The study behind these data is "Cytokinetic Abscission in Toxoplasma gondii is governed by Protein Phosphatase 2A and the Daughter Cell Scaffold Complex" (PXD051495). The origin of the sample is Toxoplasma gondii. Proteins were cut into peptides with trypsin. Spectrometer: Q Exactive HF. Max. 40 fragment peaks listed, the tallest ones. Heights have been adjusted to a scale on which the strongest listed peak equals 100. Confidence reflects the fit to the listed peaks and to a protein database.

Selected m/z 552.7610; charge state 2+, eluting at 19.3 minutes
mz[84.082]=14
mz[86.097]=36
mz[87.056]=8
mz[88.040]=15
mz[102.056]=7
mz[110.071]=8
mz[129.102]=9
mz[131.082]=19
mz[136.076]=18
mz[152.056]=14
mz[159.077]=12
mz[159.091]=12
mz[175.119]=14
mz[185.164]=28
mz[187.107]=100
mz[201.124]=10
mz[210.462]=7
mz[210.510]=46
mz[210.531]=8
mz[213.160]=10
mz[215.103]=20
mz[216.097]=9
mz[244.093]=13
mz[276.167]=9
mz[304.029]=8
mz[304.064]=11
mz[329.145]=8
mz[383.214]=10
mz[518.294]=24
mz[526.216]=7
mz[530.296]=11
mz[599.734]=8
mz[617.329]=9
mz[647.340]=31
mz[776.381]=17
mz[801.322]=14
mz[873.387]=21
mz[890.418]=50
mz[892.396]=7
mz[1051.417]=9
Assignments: 175.119 = y1 +R | 276.167 = y2 +T | 518.294 = y4 +EI | 647.340 = y5 +E | 776.381 = y6 +E | 890.418 = y7 +N | 215.103 = b2 +DV | 329.145 = b3 +N | 873.387 = y7-NH3 | 88.040 = a1 | 187.107 = a2 | 216.097 = internal NE-CO | 244.093 = internal NE | 86.097 = immonium L/I | 87.056 = immonium N | 102.056 = immonium E
Top hit: DVNEEEITR
Match confidence: very strong
Elemental formula: C44H73N13O20
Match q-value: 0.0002
Taxon: Toxoplasma gondii
Observed mass: 1103.507 Da